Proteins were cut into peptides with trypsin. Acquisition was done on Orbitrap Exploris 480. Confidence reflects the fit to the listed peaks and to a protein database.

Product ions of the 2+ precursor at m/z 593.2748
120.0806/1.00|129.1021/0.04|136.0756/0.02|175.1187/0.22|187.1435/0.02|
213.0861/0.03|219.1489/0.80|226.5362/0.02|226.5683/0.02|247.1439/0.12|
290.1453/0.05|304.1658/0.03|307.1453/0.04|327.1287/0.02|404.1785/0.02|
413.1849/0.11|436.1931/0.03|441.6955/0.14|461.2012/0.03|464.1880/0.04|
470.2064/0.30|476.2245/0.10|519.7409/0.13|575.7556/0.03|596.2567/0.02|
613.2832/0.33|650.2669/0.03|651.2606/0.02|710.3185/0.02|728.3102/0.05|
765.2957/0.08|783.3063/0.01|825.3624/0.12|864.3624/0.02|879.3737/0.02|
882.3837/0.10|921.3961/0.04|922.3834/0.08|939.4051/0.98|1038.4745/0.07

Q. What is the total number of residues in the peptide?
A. It has 10 residues.

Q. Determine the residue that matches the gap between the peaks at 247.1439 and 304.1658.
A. The gap is 57.0219, which matches glycine (G), residue mass 57.0215.

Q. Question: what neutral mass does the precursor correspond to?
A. 1184.535 Da; that is (m/z − 1.00728) times 2.

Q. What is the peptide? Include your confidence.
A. FVGGPDHWDR
How sure: very high, 99%

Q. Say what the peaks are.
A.
- 120.0806: imm(F)
- 175.1187: y1
- 213.0861: internal-PD
- 219.1489: a2
- 247.1439: b2
- 290.1453: y2
- 304.1658: b3
- 327.1287: internal-GGPD
- 404.1785: y6-H2O++
- 413.1849: y6++
- 441.6955: y7++
- 461.2012: y8-H2O++
- 470.2064: y8++
- 476.2245: y3
- 519.7409: y9++
- 596.2567: y4-NH3
- 613.2832: y4
- 710.3185: b7
- 728.3102: y5
- 825.3624: y6
- 882.3837: y7
- 921.3961: y8-H2O
- 922.3834: y8-NH3
- 939.4051: y8
- 1038.4745: y9

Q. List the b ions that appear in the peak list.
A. b2, b3 and b7.